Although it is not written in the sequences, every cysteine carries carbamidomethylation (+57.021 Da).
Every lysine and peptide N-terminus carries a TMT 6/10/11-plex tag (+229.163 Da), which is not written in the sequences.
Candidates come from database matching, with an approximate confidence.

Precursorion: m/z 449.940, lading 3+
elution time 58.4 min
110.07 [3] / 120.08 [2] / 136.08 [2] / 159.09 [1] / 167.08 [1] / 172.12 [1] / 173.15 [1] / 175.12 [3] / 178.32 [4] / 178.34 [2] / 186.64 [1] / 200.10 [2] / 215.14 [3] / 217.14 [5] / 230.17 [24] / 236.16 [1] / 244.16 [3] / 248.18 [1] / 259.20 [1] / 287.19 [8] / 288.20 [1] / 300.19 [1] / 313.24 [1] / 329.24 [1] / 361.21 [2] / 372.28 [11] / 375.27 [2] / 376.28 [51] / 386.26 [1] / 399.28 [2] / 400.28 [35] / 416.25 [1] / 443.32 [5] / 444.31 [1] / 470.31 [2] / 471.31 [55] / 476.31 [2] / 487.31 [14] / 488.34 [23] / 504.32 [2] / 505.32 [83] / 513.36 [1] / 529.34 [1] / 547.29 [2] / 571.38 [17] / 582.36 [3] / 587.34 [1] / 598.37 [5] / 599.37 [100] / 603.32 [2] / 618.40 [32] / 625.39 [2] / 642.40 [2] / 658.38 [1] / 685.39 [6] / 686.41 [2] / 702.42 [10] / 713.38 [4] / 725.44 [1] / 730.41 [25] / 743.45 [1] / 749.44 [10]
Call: GIAQMLEK
Chance of being right: 99%
Runners-up: none
Modified residues: only the fixed ones | Monoisotopic mass: 1346.7998 Da | Bond coverage: 7 of 7 | From protein: Casein kinase II subunit beta (CSNK2B, P67870) | Position in protein: 93-100 | Observed mass: 1346.798 Da
Fragment annotation: AQ internal at 200.10 | tag ion at 230.17 | y2-18^2+ at 244.16 | a1 at 259.20 | b1 at 287.19 | a2 at 372.28 | y1 at 376.28 | b2 at 400.28 | a3 at 443.32 | b3 at 471.31 | y2-18 at 487.31 | y2 at 505.32 | a4 at 571.38 | b4 at 599.37 | y3 at 618.40 | a5 at 702.42 | b5-17 at 713.38 | b5 at 730.41 | y4 at 749.44

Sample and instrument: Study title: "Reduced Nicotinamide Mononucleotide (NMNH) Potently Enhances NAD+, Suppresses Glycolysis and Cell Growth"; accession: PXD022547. Derived from Homo sapiens. The sample: material: cultured cells. The proteins had been digested by trypsin. The peptide ions were fragmented by HCD; the mass spectrometer was Orbitrap Fusion Lumos.